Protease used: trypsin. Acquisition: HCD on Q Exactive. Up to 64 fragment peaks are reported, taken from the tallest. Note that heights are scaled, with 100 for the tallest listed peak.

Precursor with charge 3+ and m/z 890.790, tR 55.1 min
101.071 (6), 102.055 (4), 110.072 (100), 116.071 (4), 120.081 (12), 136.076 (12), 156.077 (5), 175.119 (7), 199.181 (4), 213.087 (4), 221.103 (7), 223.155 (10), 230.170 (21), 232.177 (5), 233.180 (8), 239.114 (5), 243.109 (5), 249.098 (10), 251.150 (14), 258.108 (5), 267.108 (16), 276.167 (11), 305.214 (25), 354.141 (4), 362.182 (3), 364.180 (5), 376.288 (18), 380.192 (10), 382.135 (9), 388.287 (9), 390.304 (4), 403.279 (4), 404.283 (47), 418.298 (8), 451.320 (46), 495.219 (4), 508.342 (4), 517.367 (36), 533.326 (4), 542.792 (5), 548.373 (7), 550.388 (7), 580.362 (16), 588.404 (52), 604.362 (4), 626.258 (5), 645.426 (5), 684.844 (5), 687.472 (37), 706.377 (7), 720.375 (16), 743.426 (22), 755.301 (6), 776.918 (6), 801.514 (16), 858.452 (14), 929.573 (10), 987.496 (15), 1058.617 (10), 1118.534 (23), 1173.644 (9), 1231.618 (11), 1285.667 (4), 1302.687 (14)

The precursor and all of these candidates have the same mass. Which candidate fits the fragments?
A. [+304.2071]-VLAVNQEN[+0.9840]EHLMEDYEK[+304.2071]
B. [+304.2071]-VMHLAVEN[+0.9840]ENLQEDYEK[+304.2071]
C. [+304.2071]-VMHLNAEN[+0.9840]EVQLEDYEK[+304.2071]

Final answer: A, [+304.2071]-VLAVNQEN[+0.9840]EHLMEDYEK[+304.2071].

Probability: 0.99
Fragment annotation:
- H immonium, 110.072
- b_3, 588.404
- b_1, 404.283
- y_1, 451.320
- b_4, 687.472
- b_2, 517.367
- whole tag, 305.214
- y_6, 1118.534
- y_3, 743.426
- a_1, 376.288
- b_10 2+, 720.375
- y_2, 580.362
- b_5, 801.514
- internal EH, 267.108
- y_5, 987.496
- b_9, 1302.687
- y_4, 858.452
- internal HL, 251.150
- Y immonium, 136.076
- y_7, 1231.618
- internal HL-CO, 223.155
- b_7, 1058.617
- internal EH-H2O, 249.098
- b_6, 929.573
- internal EHL, 380.192
- b_8, 1173.644
- internal N[+0.9840]EH, 382.135
- Q immonium, 101.071
- b_11 2+, 776.918
- internal NQ, 243.109
- internal EH-CO, 239.114
- internal QE, 258.108
- y_8 2+, 684.844
- internal N[+0.9840]EHL, 495.219
- b_9-NH3, 1285.667
- E immonium, 102.055
- internal EHL-H2O, 362.182